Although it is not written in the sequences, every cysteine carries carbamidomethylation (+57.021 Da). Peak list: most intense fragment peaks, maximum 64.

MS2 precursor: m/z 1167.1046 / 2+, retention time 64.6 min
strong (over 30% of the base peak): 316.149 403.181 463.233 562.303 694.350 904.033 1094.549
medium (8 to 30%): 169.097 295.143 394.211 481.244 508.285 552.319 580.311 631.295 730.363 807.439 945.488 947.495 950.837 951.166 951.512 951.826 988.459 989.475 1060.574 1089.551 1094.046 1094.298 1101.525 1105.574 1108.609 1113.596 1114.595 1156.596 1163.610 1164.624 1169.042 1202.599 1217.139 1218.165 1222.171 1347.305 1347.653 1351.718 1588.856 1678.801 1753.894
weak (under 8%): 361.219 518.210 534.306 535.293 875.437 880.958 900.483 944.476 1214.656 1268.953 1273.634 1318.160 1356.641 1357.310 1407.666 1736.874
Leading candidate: FFVSVPGNVLATLNGSVLDSPAE (99%)
Molecular formula: C106H165N25O34
Calculated monoisotopic mass: 2332.1951 Da
Intensity explained: 47%
Cleavages seen: 14 of 22
From protein: C-Jun-amino-terminal kinase-interacting protein 3 (MAPK8IP3, Q9UPT6)
Residues whose order the peaks leave open: P6-V9, N14-S16, P21-E23
Fragment annotation:
mz,ion
316.149,y3
403.181,y4
518.210,y5
631.295,y6
730.363,y7
988.459,y10
1101.525,y11
1202.599,y12
1273.634,y13
1753.894,y18
295.143,b2
394.211,b3
481.244,b4
580.311,b5
947.495,b9
1060.574,b10
1736.874,y18-NH3
463.233,b4-H2O
562.303,b5-H2O
1113.596,b11-H2O
1114.595,b11-NH3
1214.656,b12-H2O
552.319,a5
169.097,int. PA

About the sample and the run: Biological source: Homo sapiens. For these spectra the fragmentation method was HCD.